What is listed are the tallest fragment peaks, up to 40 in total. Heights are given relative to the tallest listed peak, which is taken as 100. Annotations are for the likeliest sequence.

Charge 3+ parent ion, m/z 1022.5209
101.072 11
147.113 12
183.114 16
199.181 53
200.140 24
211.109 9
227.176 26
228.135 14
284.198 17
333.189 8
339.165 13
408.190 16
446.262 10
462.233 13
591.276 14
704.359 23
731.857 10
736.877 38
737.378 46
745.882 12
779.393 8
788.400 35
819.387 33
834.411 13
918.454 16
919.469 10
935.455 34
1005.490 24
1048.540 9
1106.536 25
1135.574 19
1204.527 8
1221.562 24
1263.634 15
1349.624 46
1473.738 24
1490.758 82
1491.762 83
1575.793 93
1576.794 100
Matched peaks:
147.113  y1
446.262  y4
834.411  y7
935.455  y8
1048.540  y9
1135.574  y10
1263.634  y11
1490.758  y13
745.882  y13(2+)
1575.793  b12
788.400  b12(2+)
1473.738  y13-NH3
736.877  y13-H2O(2+)
737.378  y13-NH3(2+)
779.393  b12-H2O(2+)
200.140  internal AK
228.135  internal QV
101.072  immonium Q
1491.762  y13 M+1
1576.794  b12 M+1
Putative IDs:
1. (ac)-RQAKQESTEYRRQVQSLTC(cam)EVDALK, probability 90%
Calculated mass: 3064.5360 Da
Precursor mass error: +1.6 ppm
Matched intensity: 63%
From protein: Vimentin (VIM, P08670)
Protein positions: 310-334
Precursor neutral mass: 3064.541 Da
Order taken from the database: R1-R12, Q13-V14, C19-V21, D22-L24

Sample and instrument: Taxon: Homo sapiens. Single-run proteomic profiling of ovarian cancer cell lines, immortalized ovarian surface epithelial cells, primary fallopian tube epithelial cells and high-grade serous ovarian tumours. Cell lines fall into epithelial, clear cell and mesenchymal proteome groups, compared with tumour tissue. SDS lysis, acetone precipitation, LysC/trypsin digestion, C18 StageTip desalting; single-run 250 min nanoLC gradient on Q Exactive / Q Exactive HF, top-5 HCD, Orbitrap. Sample details: material: cell line; strain: A2780. Note that fragmentation was by HCD.